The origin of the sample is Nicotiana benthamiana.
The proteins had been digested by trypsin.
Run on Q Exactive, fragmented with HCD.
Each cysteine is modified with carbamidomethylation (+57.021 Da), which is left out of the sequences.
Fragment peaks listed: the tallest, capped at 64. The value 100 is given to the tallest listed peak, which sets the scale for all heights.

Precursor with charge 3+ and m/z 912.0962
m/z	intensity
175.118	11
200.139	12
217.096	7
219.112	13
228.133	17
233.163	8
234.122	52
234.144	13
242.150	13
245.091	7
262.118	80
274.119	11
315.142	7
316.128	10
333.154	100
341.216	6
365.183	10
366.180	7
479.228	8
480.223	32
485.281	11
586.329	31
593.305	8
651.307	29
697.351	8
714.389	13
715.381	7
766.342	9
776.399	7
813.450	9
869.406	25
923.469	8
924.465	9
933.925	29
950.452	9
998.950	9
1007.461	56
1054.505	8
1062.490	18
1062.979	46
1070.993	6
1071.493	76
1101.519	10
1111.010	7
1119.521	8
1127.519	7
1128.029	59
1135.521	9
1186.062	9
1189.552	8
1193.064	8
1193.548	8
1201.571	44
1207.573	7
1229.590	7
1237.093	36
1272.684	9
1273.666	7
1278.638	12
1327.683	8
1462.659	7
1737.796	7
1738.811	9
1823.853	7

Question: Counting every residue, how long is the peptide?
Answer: Length: 24 residues.

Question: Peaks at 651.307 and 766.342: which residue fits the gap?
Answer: The separation is 115.035, consistent with aspartate (D) at residue mass 115.027.

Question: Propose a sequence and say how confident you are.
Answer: {"NFAFIQFESQEDATRALDATNMSK": "confident, 99%"}

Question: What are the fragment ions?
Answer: 219.112 = internal FA, 234.122 = a2, 234.144 = y2, 242.150 = internal IQ, 245.091 = b2-NH3, 262.118 = b2, 315.142 = b3-H2O, 316.128 = b3-NH3, 333.154 = b3, 365.183 = y3, 366.180 = internal FAF, 479.228 = y4, 480.223 = b4, 593.305 = b5, 651.307 = y6, 766.342 = y7, 869.406 = y16++, 933.925 = y17++, 950.452 = y9, 998.950 = y18-NH3++, 1007.461 = y18++, 1062.490 = y19-H2O++, 1062.979 = y19-NH3++, 1071.493 = y19++, 1119.521 = b20-H2O++, 1128.029 = y20++, 1193.064 = y21-NH3++, 1201.571 = y21++, 1237.093 = y22++, 1278.638 = y12, 1737.796 = y16, 1738.811 = y16 isotope

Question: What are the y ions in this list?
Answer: y2, y3, y4, y6, y7, y9, y12, y16, y17, y18, y19, y20, y21 and y22.

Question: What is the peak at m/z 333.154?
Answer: m/z 333.154 is labelled b3, which refers to the first 3 residues (NFA), charge 1+.

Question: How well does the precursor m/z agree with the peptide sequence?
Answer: That is an error of -1.3 ppm, since the calculated m/z is 912.0974.

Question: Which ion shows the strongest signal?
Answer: The ion b3 gives the peak at m/z 333.154; it corresponds to the first 3 residues (NFA), charge 1+.